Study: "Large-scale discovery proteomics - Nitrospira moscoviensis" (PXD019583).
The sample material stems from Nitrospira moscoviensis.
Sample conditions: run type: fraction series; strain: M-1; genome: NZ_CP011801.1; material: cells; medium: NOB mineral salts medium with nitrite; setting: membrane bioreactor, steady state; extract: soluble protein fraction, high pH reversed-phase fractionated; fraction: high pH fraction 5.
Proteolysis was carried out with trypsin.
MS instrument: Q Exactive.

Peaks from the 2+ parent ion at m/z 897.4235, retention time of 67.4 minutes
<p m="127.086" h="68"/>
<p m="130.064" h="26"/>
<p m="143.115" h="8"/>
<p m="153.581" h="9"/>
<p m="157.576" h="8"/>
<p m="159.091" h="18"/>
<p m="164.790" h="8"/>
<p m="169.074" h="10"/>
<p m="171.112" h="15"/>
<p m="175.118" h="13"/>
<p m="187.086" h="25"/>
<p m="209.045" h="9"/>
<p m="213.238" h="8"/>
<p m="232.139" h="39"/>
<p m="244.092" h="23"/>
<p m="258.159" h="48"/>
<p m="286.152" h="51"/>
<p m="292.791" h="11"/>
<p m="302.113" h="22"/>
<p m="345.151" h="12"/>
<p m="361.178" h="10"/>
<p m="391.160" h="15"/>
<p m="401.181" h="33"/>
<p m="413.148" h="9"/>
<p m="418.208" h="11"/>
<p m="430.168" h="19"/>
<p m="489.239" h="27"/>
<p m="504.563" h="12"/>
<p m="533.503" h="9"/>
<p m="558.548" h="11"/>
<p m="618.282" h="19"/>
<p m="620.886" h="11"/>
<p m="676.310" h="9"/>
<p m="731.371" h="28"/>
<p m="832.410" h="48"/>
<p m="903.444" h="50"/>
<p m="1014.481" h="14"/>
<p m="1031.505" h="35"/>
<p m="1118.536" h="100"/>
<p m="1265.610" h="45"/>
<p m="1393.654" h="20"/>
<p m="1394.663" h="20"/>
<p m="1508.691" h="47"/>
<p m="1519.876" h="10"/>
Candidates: {"VWDQFSQATLEQEGR": "99%"}
Mods: none
Molecular formula: C78H116N22O27
Theoretical neutral mass: 1792.8380 Da
Backbone bonds with an ion: 13 of 14
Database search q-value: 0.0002
Species: Nitrospira moscoviensis
Neutral mass: 1792.832 Da
Order taken from the database: V1-W2
Matched peaks:
y1 +R: 175.118
y2 +G: 232.139
y3 +E: 361.178
y4 +Q: 489.239
y5 +E: 618.282
y6 +L: 731.371
y7 +T: 832.410
y8 +A: 903.444
y9 +Q: 1031.505
y10 +S: 1118.536
y11 +F: 1265.610
y12 +Q: 1393.654
y13 +D: 1508.691
b2 +VW: 286.152
b3 +D: 401.181
b5 +QF: 676.310
y9-17: 1014.481
a2: 258.159
int DQ: 244.092
int WD: 302.113
int DQF: 391.160
int WDQ: 430.168
immonium W: 159.091
y12 13C: 1394.663